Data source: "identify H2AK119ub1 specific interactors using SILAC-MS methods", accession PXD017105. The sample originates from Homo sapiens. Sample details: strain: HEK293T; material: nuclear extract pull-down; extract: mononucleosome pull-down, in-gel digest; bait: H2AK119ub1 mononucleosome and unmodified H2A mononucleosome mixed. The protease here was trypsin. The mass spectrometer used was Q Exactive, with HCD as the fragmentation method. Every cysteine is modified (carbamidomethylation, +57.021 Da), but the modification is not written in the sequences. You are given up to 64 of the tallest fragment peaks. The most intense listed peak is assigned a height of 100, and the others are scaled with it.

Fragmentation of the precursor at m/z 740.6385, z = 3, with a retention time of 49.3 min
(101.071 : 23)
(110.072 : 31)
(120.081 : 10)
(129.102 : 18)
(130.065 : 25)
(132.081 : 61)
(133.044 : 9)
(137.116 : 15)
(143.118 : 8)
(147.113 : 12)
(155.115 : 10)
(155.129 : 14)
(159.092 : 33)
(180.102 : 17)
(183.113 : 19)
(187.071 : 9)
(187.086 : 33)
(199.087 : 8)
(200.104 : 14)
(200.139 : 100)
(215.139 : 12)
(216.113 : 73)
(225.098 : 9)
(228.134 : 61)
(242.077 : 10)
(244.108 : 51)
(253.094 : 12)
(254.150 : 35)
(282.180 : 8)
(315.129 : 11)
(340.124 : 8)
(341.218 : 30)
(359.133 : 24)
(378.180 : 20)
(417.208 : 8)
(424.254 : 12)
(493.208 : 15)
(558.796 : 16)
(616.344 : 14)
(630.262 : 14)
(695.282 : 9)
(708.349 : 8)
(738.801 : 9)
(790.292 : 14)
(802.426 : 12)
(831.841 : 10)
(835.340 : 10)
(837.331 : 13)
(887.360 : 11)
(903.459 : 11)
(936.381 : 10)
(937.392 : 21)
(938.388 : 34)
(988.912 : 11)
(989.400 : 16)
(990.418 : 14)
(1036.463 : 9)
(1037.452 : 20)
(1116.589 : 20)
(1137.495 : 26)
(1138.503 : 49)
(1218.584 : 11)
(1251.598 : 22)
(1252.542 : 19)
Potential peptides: {"GWDAQWSHDFSLCHDCAK": "99%"}
Monoisotopic mass: 2218.8949 Da
Intensity explained: 43%
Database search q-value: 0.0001
Species: Homo sapiens
Measured neutral mass: 2218.894 Da
Residues whose order the peaks leave open: G1-W2, A4-Q5, H8-D9, S11-L12, C16-A17
Explained peaks:
* 147.113 = y1 +K
* 378.180 = y3 +CA
* 493.208 = y4 +D
* 630.262 = y5 +H
* 790.292 = y6 +C
* 990.418 = y8 +SL
* 1137.495 = y9 +F
* 695.282 = y11++ +HD
* 738.801 = y12++ +S
* 831.841 = y13++ +W
* 988.912 = y16++ +DAQ
* 244.108 = b2 +GW
* 359.133 = b3 +D
* 129.102 = y1-H2O
* 200.139 = y2-H2O
* 887.360 = y14-NH3++
* 216.113 = a2
* 315.129 = DAQ internal
* 340.124 = SHD internal
* 101.071 = imm. Q
* 110.072 = imm. H
* 120.081 = imm. F
* 133.044 = imm. C(cam)
* 159.092 = imm. W